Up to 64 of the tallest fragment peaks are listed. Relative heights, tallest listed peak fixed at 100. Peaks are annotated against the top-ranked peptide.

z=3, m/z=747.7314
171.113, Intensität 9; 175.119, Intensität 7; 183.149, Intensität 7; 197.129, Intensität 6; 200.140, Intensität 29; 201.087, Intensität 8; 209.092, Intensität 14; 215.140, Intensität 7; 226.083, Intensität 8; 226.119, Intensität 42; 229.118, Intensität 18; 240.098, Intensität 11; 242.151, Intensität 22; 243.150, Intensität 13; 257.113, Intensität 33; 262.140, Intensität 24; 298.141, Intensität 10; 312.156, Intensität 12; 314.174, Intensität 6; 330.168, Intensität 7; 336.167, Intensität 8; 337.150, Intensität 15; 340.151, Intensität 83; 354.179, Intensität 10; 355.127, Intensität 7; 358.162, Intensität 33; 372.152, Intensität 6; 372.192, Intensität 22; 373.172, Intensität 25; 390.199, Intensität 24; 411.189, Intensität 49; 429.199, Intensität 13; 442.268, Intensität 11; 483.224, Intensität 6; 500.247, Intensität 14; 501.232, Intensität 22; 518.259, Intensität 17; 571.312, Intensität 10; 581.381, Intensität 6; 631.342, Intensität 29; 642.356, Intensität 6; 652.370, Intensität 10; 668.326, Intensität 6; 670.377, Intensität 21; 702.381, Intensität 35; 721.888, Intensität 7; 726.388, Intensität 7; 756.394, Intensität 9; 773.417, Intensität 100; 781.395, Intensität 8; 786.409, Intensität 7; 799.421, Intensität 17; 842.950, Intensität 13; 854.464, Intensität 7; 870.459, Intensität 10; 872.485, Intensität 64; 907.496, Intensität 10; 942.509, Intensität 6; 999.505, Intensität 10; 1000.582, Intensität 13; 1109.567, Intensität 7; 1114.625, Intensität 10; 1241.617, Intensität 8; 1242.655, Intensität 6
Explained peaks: int VA at 171.113, int LT-H2O at 197.129, int AK at 200.140, int EA at 201.087, int LT at 215.140, a2 at 229.118, int LQ at 242.151, b2 at 257.113, y2 at 262.140, int LEA at 314.174, a3 at 330.168, b3-H2O at 340.151, b3 at 358.162, int EQN at 372.152, y3-H2O at 372.192, y3-NH3 at 373.172, y3 at 390.199, b4-H2O at 411.189, b4 at 429.199, int AKLE at 442.268, y4-H2O at 500.247, y4-NH3 at 501.232, y4 at 518.259, y5 at 631.342, b6-H2O at 652.370, b6 at 670.377, y6 at 702.381, y13 2+ at 721.888, y7-NH3 at 756.394, y7 at 773.417, y14 2+ at 786.409, b7 at 799.421, y15 2+ at 842.950, b8 at 870.459, y8 at 872.485, y17 2+ at 942.509, b9 at 999.505, y9 at 1000.582, y10 at 1114.625
Likeliest peptide: (fo)-DLTAKLEAEQNKVAALQQDK (fairly high)
Formula: C95H161N27O35
Calculated monoisotopic mass: 2240.1648 Da
Precursor mass error: +3.4 ppm
Matched intensity: 77%
Backbone bonds with an ion: 17 of 19
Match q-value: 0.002
Measured neutral mass: 2240.172 Da

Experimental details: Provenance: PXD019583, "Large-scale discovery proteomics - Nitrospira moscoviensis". Taxonomy: Nitrospira moscoviensis. Experimental condition: strain: M-1; genome: NZ_CP011801.1; material: cells; medium: NOB mineral salts medium with nitrite; setting: membrane bioreactor, steady state; extract: membrane protein fraction (DDM solubilised). The enzyme used for digestion was trypsin. Spectrometer: Q Exactive.